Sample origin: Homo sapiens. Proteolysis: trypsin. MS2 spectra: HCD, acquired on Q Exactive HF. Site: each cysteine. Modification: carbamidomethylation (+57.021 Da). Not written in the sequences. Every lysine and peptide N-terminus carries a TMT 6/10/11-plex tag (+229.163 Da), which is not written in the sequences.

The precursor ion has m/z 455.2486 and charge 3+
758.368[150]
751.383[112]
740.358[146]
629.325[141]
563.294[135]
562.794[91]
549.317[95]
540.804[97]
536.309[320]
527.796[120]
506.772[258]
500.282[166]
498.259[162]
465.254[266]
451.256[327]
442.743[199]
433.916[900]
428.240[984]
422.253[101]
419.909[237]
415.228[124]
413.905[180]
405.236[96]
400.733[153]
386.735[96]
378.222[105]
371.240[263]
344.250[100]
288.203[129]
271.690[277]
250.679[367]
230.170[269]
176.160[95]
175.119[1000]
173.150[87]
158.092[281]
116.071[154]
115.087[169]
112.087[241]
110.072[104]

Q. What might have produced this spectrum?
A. RREEEM[+15.9949]IR
How sure: 99%

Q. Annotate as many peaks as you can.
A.
* 175.119 = y1
* 433.916 = precursor-CH4SO^3
* 158.092 = y1-NH3
* 271.690 = b2^2
* 230.170 = cleaved tag
* 465.254 = b5^2
* 371.240 = y3-CH4SO
* 112.087 = Imm-R-NH3
* 500.282 = y4-CH4SO
* 400.733 = b4^2
* 758.368 = y6-CH4SO
* 629.325 = y5-CH4SO
* 288.203 = y2

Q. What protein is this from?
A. Paraspeckle component 1 (PSPC1, Q8WXF1), residues 358 to 365.